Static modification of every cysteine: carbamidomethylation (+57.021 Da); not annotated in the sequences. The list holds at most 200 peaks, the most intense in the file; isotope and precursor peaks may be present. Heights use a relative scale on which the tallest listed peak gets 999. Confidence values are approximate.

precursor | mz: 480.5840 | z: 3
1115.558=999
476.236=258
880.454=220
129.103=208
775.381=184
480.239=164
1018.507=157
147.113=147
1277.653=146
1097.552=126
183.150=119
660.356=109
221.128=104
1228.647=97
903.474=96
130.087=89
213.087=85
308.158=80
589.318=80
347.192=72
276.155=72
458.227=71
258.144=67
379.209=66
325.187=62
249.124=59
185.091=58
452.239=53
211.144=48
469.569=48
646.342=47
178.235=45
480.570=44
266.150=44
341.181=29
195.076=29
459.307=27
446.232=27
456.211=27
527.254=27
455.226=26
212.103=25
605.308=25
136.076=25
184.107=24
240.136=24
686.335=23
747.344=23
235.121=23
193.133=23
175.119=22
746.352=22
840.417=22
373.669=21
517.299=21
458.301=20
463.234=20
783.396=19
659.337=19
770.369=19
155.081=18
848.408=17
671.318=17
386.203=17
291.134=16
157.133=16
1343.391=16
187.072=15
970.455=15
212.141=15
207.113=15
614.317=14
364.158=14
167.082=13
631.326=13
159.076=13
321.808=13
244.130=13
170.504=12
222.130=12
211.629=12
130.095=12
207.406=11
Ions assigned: 147.113 y1 +K; 276.155 y2 +E; 347.192 y3 +A; 476.236 y4 +E; 589.318 y5 +I; 660.356 y6 +A; 775.381 y7 +D; 903.474 y8 +K; 452.239 y8++; 1018.507 y9 +D; 1115.558 y10 +P; 1228.647 y11 +L; 212.103 b2 +NP; 325.187 b3 +L; 129.103 y1-H2O; 130.087 y1-NH3; 258.144 y2-H2O; 458.227 y4-H2O; 1097.552 y10-H2O; 195.076 b2-NH3; 308.158 b3-NH3; 184.107 a2; 159.076 internal-DA-CO; 183.150 internal-PL-CO; 185.091 internal-PD-CO; 187.072 internal-DA; 211.144 internal-PL; 213.087 internal-PD; 244.130 internal-DK; 341.181 internal-PDK; 456.211 internal-PDKD
Best match: NPLPDKDAIEAEK, probability 99%
PTMs: none
Calculated mass: 1438.7304 Da
Intensity explained: 67%
Cleavages seen: 11 of 12
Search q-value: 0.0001
Measured neutral mass: 1438.730 Da

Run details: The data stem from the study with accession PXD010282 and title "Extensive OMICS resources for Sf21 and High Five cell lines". The study's record names Spodoptera frugiperda and Trichoplusia ni. Experimental condition: strain: High Five; material: cells; extract: tryptic peptides, high pH reversed-phase prefractionated; method: MaxQuant Andromeda peak list, HCD FTMS. The protein sample was treated with trypsin for digestion. Multiply charged fragments may be listed at their singly charged m/z, since the data were charge-deconvoluted.